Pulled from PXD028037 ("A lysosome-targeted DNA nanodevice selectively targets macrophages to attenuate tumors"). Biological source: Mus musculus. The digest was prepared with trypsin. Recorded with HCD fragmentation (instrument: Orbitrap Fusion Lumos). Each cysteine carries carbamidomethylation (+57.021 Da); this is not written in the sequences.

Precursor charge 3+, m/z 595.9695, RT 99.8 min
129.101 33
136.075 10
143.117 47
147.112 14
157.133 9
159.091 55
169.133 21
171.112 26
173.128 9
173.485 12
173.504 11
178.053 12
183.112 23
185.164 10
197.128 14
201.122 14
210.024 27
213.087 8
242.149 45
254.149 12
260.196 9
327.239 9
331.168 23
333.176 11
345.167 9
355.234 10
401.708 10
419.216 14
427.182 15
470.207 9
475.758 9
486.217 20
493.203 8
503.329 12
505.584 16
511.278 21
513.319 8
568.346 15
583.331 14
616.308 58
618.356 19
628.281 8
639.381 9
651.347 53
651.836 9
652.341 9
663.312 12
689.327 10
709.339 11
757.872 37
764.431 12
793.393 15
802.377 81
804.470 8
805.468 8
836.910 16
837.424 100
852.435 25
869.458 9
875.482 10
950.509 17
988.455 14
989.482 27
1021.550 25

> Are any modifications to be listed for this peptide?
No, nothing to report.

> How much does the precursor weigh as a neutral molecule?
By the relation M = (m/z − 1.00728) × 3, M is 1784.887 Da.

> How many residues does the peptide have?
16 amino acid residues.

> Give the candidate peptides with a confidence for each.
ISAPDVDVHGPDWHLK
Confidence in the match: 99%

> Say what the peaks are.
mz,ion
129.101,y1-H2O
147.112,y1
159.091,imm W
173.128,a2
183.112,b2-H2O
201.122,b2
254.149,b3-H2O
260.196,y2
427.182,int. PDVD
505.584,y13+++
583.331,y4
651.836,y11++
652.341,y11++ M+1
663.312,int. PDVDVH
709.339,y12++
757.872,y13++
793.393,y14++
836.910,y15++
852.435,y7
989.482,y8